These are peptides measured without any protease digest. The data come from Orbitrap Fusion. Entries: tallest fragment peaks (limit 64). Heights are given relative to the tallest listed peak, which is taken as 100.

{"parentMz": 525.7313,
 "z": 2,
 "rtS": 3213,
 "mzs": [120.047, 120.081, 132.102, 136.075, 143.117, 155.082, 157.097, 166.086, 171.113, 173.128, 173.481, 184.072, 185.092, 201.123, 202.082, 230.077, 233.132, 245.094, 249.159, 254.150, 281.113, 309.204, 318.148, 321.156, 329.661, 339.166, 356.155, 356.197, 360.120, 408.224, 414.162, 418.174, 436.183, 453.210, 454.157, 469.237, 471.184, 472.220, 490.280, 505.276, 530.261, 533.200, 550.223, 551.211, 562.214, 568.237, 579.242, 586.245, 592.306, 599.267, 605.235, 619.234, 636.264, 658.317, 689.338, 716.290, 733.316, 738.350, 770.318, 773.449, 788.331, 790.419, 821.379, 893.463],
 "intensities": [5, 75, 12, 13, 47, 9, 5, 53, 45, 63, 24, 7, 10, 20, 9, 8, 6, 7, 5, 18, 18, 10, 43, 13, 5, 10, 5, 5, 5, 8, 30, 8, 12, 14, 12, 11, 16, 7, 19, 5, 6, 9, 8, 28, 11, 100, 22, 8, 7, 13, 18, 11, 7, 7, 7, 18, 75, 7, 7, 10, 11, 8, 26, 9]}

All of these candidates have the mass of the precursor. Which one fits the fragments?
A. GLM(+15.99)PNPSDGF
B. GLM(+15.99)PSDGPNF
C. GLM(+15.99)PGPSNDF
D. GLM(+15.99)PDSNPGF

The answer is GLM(+15.99)PGPSNDF, option C. Counting the matched b and y ions gives 5 for A, 5 for B, 8 for C and 5 for D.

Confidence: secure
Ion assignments: 120.08 imm(F), 143.12 a2, 166.09 y1, 171.11 b2, 254.15 b3-64, 281.11 y2, 318.15 b3, 339.17 internal-PGPS, 356.16 internal-GPSN, 408.22 b5-64, 414.16 internal-PSND, 453.21 internal-PGPSN, 472.22 b5, 505.28 b6-64, 562.21 y5-17, 568.24 internal-PGPSND, 579.24 y5, 592.31 b7-64, 619.23 y6-17, 636.26 y6, 716.29 y7-17, 733.32 y7, 821.38 b9-64